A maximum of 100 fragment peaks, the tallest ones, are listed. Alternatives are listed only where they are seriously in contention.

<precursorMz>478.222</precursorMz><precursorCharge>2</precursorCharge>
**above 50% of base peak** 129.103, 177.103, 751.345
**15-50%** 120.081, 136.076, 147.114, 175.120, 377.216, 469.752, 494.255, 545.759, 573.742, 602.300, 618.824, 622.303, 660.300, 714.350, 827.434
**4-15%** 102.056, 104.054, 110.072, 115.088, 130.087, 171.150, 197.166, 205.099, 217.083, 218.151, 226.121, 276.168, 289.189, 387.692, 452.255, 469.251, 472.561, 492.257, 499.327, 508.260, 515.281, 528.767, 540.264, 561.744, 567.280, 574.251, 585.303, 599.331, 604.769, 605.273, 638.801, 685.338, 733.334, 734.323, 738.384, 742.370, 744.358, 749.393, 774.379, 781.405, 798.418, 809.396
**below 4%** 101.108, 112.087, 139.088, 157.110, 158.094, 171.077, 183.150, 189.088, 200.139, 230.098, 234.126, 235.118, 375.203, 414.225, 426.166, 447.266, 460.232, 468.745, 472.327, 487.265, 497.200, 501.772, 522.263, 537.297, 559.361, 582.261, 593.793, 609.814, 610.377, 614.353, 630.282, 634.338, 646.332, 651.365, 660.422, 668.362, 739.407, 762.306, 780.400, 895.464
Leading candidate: GFENMTTR (confidence 0.99)
Calculated monoisotopic mass: 954.4229 Da
Share of listed intensity explained: 32%
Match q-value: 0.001
Source protein: Small, acid-soluble spore proteins, alpha/beta type (DEACI_2341, A0A8S0WP44)
Measured neutral mass: 954.429 Da
Order not fixed by the main ion series: G1-F2
Assignments: imm. E 102.056, imm. M 104.054, imm. R-17 112.087, imm. F 120.081, y1-18 157.110, y1-17 158.094, y1 175.120, a2 177.103, b2 205.099, y2 276.168, y3 377.216, y4 508.260, y5-17 605.273, y5 622.303, y6-18 733.334, y6-17 734.323, y6 751.345
Probably mixed in: KIFDYAAK (2+, m/z 478.27): y1 147.114, y2 218.151, y3 289.189, y4 452.255, y5 567.280, y6 714.350, b6 738.384, y7 827.434

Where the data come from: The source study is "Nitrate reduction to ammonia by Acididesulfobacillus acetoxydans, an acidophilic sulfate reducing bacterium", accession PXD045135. Sample origin: Acididesulfobacillus acetoxydans. Conditions of this sample: strain: DSM 29876; material: cells; medium: anoxic basal medium with glycerol and yeast extract; time: mid-exponential phase; treatment: nitrate as electron acceptor (20 mM nitrate). Peptides were produced with trypsin as the protease. The spectra come from Orbitrap Exploris 480, and fragmentation was by HCD.